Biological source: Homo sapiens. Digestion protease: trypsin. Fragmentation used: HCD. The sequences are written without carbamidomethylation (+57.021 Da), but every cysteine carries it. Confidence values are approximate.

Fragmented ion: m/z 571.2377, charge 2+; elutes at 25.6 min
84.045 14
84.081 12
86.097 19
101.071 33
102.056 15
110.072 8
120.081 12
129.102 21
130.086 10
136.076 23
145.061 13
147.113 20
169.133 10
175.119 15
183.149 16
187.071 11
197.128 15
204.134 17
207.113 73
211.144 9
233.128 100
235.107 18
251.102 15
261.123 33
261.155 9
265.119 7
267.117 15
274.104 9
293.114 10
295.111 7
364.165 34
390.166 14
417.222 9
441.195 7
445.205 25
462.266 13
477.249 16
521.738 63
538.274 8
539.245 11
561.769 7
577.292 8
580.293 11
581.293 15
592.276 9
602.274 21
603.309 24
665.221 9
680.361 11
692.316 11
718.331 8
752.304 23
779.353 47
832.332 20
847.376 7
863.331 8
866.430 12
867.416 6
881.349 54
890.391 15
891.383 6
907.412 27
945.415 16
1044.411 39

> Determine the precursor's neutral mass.
It comes to 1140.461 Da, via (m/z − 1.00728) × 2.

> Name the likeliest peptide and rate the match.
1) PYECDICGK (prob. 95%)

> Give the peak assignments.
[(84.045, "immonium E-H2O"), (84.081, "immonium K-NH3"), (86.097, "immonium L/I"), (102.056, "immonium E"), (129.102, "y1-H2O"), (130.086, "y1-NH3"), (136.076, "immonium Y"), (147.113, "y1"), (204.134, "y2"), (233.128, "a2"), (261.123, "b2"), (364.165, "y3"), (390.166, "b3"), (477.249, "y4"), (592.276, "y5"), (665.221, "b5"), (752.304, "y6"), (863.331, "y7-H2O"), (881.349, "y7"), (1044.411, "y8")]